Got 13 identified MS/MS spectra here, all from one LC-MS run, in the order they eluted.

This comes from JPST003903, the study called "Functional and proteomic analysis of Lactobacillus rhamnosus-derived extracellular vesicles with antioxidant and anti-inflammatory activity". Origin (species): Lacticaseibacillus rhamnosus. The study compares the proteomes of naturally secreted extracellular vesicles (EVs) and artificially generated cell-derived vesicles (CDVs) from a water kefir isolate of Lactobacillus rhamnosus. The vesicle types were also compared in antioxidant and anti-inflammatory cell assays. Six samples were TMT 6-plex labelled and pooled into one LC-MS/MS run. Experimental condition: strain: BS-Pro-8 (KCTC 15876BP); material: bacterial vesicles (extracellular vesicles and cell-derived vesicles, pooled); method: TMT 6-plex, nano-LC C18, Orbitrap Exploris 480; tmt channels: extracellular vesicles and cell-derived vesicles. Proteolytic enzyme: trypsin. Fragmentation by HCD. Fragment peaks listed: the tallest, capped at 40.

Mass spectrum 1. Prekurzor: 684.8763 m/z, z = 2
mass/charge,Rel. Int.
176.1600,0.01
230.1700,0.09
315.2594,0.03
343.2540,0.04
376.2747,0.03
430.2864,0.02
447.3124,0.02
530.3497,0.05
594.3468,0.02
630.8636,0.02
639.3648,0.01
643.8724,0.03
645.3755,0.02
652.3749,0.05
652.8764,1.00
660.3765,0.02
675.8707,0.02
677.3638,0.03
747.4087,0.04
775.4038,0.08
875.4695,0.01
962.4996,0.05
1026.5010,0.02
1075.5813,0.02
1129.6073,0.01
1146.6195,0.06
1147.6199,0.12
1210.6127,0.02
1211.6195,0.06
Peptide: [TMT6plex]-LSTEDM[Oxidation]AK[TMT6plex] - highly likely
Intensity explained: 78%; Bonds covered: 6 of 7
Fragment assignments:
mz,ion
376.27,y1 +K[TMT6plex]
447.31,y2 +A
594.35,y3 +M[Oxidation]
1026.50,y7
343.25,b1 +[TMT6plex]-L
430.29,b2 +S
660.38,b4 +TE
775.40,b5 +D
530.35,y3-64
645.38,y4-64
875.47,y6-64
962.50,y7-64
315.26,a1
747.41,a5
652.88,prec-64(2+)
675.87,prec-18(2+)
230.17,cleaved tag

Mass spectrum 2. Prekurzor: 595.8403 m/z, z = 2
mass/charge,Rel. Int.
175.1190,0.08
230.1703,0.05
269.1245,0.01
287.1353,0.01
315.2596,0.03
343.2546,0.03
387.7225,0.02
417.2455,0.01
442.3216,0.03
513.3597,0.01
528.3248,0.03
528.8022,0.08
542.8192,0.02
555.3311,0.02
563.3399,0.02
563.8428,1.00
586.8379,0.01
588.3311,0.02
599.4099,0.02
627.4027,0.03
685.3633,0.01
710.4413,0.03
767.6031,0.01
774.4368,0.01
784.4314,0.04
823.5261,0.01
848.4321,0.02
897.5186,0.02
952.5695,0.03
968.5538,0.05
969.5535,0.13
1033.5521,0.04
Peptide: [TMT6plex]-LVANM[Oxidation]LER - highly likely
Intensity explained: 76%; Bonds covered: 6 of 7
Fragment assignments:
mz,ion
175.12,y1 +R
417.25,y3 +LE
848.43,y7
343.25,b1 +[TMT6plex]-L
442.32,b2 +V
513.36,b3 +A
627.40,b4 +N
774.44,b5 +M[Oxidation]
287.14,y2-17
685.36,y6-64
784.43,y7-64
710.44,b5-64
823.53,b6-64
952.57,b7-64
315.26,a1
599.41,a4
563.84,prec-64(2+)
586.84,prec-18(2+)
230.17,cleaved tag

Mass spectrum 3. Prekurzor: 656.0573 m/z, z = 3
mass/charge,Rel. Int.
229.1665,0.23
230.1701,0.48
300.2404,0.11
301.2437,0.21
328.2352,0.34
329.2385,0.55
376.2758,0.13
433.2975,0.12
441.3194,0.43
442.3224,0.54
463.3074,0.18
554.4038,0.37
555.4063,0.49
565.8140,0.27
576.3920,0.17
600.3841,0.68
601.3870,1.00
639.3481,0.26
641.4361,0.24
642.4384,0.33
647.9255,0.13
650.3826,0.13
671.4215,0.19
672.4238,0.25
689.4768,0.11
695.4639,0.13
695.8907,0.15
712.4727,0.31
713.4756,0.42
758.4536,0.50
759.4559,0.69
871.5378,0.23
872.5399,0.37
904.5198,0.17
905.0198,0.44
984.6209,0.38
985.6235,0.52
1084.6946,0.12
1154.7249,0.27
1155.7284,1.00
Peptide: [TMT6plex]-DK[TMT6plex]ENGQFLLSK[TMT6plex] - highly likely
Intensity explained: 14%; Bonds covered: 5 of 10
Fragment assignments:
mz,ion
376.28,y1 +K[TMT6plex]
463.31,y2 +S
576.39,y3 +L
689.48,y4 +L
565.81,b6(2+)
639.35,b7(2+) +F
695.89,b8(2+) +L
650.38,prec-17(3+)
230.17,cleaved tag

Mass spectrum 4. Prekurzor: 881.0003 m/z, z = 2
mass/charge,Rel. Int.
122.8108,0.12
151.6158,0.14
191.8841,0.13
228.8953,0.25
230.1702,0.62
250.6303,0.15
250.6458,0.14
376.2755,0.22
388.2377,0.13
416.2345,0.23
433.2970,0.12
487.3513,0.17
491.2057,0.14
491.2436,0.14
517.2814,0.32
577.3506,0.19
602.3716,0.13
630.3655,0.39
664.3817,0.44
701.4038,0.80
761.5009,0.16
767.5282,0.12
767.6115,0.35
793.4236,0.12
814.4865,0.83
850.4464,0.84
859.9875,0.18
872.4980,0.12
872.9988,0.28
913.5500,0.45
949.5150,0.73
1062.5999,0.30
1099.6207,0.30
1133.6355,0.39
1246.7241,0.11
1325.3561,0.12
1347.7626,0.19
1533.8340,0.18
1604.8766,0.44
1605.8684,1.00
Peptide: [TMT6plex]-GEMVALVGPTGSGK[TMT6plex] - highly likely
Intensity explained: 17%; Bonds covered: 4 of 13
Fragment assignments:
mz,ion
376.28,y1 +K[TMT6plex]
433.30,y2 +G
577.35,y4 +GS
416.23,b2 +[TMT6plex]-GE
664.38,y12-18(2+)
388.24,a2
872.50,prec-17(2+)
230.17,cleaved tag

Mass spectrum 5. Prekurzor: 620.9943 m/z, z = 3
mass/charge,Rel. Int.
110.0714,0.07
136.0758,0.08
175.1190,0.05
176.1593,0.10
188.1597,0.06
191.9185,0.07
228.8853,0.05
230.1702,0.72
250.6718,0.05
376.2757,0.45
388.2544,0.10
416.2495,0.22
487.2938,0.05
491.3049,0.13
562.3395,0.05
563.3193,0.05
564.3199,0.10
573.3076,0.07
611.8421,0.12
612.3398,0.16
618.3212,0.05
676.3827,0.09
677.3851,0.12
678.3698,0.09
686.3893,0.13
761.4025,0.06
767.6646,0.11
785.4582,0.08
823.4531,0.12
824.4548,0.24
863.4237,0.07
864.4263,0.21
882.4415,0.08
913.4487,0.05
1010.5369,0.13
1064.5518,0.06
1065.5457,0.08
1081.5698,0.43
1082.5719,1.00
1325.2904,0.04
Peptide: [TMT6plex]-DDLLVYSAHTNLDR - highly likely
Intensity explained: 22%; Bonds covered: 6 of 13
Fragment assignments:
mz,ion
175.12,y1 +R
618.32,y5
913.45,y8 +SAH
573.31,b3 +[TMT6plex]-DDL
686.39,b4 +L
785.46,b5 +V
110.07,Imm-H
136.08,Imm-Y
230.17,cleaved tag

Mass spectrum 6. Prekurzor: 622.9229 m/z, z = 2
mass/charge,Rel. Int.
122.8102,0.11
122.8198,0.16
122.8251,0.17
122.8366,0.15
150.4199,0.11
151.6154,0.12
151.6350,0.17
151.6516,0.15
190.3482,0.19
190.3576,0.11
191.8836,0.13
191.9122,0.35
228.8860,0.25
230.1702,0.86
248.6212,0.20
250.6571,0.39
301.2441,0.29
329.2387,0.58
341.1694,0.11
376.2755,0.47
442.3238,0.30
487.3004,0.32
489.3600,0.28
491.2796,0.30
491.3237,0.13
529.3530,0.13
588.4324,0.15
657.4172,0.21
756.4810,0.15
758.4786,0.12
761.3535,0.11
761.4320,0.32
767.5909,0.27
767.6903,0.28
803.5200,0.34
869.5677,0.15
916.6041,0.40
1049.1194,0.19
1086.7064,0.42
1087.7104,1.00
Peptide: [TMT6plex]-VISQVLK[TMT6plex] - almost certain
Intensity explained: 40%; Bonds covered: 6 of 6
Fragment assignments:
mz,ion
376.28,y1 +K[TMT6plex]
489.36,y2 +L
588.43,y3 +V
803.52,y5 +SQ
916.60,y6 +I
329.24,b1 +[TMT6plex]-V
442.32,b2 +I
529.35,b3 +S
657.42,b4 +Q
756.48,b5 +V
869.57,b6 +L
301.24,a1
230.17,cleaved tag

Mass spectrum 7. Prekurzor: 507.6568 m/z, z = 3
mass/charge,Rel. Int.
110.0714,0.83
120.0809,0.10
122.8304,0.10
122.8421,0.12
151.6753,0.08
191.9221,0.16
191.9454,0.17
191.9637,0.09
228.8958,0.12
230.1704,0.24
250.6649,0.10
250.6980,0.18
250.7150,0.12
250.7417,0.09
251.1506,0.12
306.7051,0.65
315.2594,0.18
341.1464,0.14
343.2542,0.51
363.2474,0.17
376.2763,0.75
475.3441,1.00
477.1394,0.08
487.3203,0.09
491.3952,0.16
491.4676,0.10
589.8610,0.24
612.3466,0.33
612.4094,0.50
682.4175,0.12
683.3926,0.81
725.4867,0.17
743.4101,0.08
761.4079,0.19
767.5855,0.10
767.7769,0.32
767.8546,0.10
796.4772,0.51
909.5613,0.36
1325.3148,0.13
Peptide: [TMT6plex]-IPGDAILHVK[TMT6plex] - almost certain
Intensity explained: 69%; Bonds covered: 6 of 9
Fragment assignments:
mz,ion
376.28,y1 +K[TMT6plex]
475.34,y2 +V
612.41,y3 +H
306.71,y3(2+)
725.49,y4 +L
363.25,y4(2+)
589.86,y9(2+)
343.25,b1 +[TMT6plex]-I
683.39,b5
796.48,b6 +I
909.56,b7 +L
315.26,a1
251.15,int LH
341.15,int PGDA
110.07,Imm-H
230.17,cleaved tag

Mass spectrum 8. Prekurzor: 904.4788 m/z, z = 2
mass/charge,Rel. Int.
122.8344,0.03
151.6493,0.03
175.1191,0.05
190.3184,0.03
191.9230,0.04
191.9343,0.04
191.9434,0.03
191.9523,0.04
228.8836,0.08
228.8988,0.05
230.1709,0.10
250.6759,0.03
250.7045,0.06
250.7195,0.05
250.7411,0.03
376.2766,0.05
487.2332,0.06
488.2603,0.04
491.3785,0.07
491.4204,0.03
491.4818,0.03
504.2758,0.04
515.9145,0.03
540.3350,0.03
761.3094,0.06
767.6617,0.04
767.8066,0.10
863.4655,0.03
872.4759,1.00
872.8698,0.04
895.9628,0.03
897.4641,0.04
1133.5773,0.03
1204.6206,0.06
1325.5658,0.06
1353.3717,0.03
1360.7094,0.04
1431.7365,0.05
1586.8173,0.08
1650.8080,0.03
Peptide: [TMT6plex]-M[Oxidation]AGVASNVISEISER - highly likely
Intensity explained: 51%; Bonds covered: 6 of 14
Fragment assignments:
mz,ion
175.12,y1 +R
504.28,y4 +ISE
1133.58,y10
1204.62,y11 +A
1360.71,y13 +GV
1431.74,y14 +A
540.34,b4-64
872.48,prec-64(2+)
895.96,prec-17(2+)
230.17,cleaved tag

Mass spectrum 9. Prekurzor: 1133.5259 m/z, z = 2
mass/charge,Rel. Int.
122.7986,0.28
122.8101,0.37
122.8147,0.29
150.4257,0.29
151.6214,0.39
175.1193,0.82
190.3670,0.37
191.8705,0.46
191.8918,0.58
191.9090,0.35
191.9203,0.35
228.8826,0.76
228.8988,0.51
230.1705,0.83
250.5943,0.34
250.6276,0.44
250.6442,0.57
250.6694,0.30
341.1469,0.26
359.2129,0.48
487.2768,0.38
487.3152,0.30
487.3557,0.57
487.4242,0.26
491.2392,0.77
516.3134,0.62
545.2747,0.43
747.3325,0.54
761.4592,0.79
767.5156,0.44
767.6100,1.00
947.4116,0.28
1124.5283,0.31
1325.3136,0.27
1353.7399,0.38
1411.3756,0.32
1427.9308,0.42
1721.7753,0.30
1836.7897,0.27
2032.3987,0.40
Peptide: [TMT6plex]-EADSDEAETEISEDLIDR - highly likely
Intensity explained: 27%; Bonds covered: 7 of 17
Fragment assignments:
mz,ion
175.12,y1 +R
516.31,y4 +LID
1721.78,y15
1836.79,y16 +D
359.21,b1 +[TMT6plex]-E
545.27,b3 +AD
747.33,b5 +SD
947.41,b7 +EA
1124.53,prec-18(2+)
230.17,cleaved tag

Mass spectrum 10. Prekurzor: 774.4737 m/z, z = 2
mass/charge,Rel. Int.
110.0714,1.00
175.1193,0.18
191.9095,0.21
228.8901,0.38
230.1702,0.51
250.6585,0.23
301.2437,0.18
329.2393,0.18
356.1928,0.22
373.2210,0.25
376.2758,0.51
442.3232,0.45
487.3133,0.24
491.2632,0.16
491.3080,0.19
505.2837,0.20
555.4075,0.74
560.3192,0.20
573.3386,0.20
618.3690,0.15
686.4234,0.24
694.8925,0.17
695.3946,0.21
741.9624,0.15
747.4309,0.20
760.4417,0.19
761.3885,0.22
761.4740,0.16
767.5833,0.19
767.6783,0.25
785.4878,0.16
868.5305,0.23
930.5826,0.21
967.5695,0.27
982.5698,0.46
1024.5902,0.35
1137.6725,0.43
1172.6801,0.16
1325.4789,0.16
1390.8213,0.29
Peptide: [TMT6plex]-SSTIAAILADK[TMT6plex] - highly likely
Intensity explained: 19%; Bonds covered: 5 of 10
Fragment assignments:
mz,ion
376.28,y1 +K[TMT6plex]
491.31,y2 +D
930.58,y7
505.28,b3 +[TMT6plex]-SST
618.37,b4 +I
760.44,b6 +AA
1172.68,b10
230.17,cleaved tag
Likely interfering peptide: [TMT6plex]-VLLPEADGLHNM[Oxidation]VLSLPTR, 3+, precursor 774.10. Ions: y1 175.12, y3 373.22, b2 442.32, b3 555.41, y5 573.34, y6 686.42, y7 785.49, b7 967.57, b8 1024.59, b9 1137.67

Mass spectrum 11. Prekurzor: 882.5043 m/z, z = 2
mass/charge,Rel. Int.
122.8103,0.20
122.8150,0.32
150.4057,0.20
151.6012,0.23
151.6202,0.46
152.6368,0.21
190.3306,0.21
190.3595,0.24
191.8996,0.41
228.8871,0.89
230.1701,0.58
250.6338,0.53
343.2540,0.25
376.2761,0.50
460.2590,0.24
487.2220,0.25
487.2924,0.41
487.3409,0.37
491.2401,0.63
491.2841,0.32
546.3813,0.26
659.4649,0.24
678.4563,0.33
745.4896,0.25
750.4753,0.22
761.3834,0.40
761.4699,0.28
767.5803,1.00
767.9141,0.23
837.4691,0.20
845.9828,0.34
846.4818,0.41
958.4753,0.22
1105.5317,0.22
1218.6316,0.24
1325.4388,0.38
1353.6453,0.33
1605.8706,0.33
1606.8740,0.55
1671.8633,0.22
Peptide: [TMT6plex]-TEATYYFIGIK[TMT6plex] - highly likely
Intensity explained: 18%; Bonds covered: 5 of 10
Fragment assignments:
mz,ion
376.28,y1 +K[TMT6plex]
546.38,y3 +GI
659.46,y4 +I
460.26,b2 +[TMT6plex]-TE
958.48,b6
1105.53,b7 +F
1218.63,b8 +I
230.17,cleaved tag

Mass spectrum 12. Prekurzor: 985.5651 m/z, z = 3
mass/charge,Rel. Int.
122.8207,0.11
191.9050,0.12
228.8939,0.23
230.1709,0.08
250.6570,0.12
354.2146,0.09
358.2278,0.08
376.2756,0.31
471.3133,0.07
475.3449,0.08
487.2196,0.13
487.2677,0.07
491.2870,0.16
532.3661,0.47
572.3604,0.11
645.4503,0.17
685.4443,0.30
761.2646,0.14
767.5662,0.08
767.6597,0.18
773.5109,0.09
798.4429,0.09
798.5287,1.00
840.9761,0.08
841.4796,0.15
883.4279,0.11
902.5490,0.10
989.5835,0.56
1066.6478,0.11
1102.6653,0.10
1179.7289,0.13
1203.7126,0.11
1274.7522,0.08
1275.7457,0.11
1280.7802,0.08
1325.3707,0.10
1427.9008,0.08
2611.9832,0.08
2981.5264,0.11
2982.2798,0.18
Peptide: [TMT6plex]-QITILPGGGITSQNAATISEQLGVK[TMT6plex] - almost certain
Intensity explained: 63%; Bonds covered: 18 of 24
Fragment assignments:
mz,ion
376.28,y1 +K[TMT6plex]
475.34,y2 +V
532.37,y3 +G
645.45,y4 +L
773.51,y5 +Q
902.55,y6 +E
989.58,y7 +S
1102.67,y8 +I
1203.71,y9 +T
1274.75,y10 +A
358.23,b1 +[TMT6plex]-Q
471.31,b2 +I
572.36,b3 +T
685.44,b4 +I
798.53,b5 +L
1066.65,b9
1179.73,b10 +I
1280.78,b11 +T
230.17,cleaved tag
1275.75,y10 iso1

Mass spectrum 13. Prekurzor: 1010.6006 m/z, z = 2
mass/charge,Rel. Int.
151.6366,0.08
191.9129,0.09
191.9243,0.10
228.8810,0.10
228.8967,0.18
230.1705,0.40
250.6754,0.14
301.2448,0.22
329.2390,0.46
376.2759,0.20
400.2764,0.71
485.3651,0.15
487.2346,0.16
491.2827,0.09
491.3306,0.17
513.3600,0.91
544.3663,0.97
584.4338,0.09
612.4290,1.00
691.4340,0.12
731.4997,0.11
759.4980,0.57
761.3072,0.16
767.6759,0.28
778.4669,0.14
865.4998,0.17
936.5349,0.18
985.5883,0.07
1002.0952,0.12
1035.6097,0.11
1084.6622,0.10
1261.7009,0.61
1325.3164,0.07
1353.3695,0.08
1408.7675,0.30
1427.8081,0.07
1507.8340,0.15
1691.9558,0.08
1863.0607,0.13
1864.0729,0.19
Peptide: [TMT6plex]-VAIVFPEVASSFPAK[TMT6plex] - almost certain
Intensity explained: 78%; Bonds covered: 12 of 14
Fragment assignments:
mz,ion
376.28,y1 +K[TMT6plex]
544.37,y3 +PA
691.43,y4 +F
778.47,y5 +S
865.50,y6 +S
936.53,y7 +A
1035.61,y8 +V
1261.70,y10 +PE
1408.77,y11 +F
1507.83,y12 +V
1691.96,y14 +AI
329.24,b1 +[TMT6plex]-V
400.28,b2 +A
513.36,b3 +I
612.43,b4 +V
759.50,b5 +F
985.59,b7 +PE
1084.66,b8 +V
301.24,a1
485.37,a3
584.43,a4
731.50,a5
230.17,cleaved tag